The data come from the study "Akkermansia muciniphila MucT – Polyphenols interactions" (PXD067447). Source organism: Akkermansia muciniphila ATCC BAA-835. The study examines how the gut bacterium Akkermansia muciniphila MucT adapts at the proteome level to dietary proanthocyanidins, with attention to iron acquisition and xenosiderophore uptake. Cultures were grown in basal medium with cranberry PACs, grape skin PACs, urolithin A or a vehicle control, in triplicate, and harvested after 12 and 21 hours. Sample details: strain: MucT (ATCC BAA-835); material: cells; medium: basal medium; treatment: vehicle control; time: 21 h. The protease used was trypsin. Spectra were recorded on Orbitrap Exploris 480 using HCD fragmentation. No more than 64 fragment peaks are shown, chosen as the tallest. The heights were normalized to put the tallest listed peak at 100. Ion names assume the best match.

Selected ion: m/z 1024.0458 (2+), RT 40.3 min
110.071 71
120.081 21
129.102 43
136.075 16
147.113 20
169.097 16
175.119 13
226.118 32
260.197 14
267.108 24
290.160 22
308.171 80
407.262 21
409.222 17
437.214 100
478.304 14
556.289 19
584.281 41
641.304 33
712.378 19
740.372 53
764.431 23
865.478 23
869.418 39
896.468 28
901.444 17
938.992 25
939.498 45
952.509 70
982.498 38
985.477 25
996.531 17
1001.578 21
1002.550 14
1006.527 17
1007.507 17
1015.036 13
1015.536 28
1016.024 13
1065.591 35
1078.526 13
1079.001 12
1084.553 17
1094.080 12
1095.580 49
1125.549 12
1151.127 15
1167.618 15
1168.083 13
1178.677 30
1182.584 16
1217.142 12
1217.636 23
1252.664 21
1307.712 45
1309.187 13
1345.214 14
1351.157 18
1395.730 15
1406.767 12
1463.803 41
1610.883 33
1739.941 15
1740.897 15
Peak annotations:
- y1, 147.113
- y2, 260.197
- y3, 407.262
- y4, 478.304
- y8, 764.431
- y9, 865.478
- y10, 952.509
- y11, 1065.591
- y12, 1178.677
- y13, 1307.712
- y15, 1463.803
- y16, 1610.883
- y18^2+, 938.992
- b3, 308.171
- b4, 437.214
- b5, 584.281
- b6, 641.304
- b7, 740.372
- b8, 869.418
- b9, 982.498
- b10, 1095.580
- y1-H2O, 129.102
- b3-H2O, 290.160
- a4, 409.222
- a5, 556.289
- a7, 712.378
- p-H2O^2+, 1015.036
- p-NH3^2+, 1015.536
- int. HE, 267.108
- imm H, 110.071
- imm F, 120.081
- y18^2+ isotope, 939.498
Leading candidate: GLHEFGVELISTGGTAAFLK
ID confidence: 0.99
PTMs: none; Chemical formula: C94H147N23O28; Calculated monoisotopic mass: 2046.0786 Da; Precursor error: -0.8 ppm; Matched intensity: 68%; Backbone bonds with an ion: 15 of 19; Source protein: Bifunctional purine biosynthesis protein PurH (purH, B2URE6); Protein positions: 22-41; Protein's organism: Akkermansia muciniphila; Neutral mass: 2046.077 Da; Order not shown by the fragments: G1-L2, G13-A16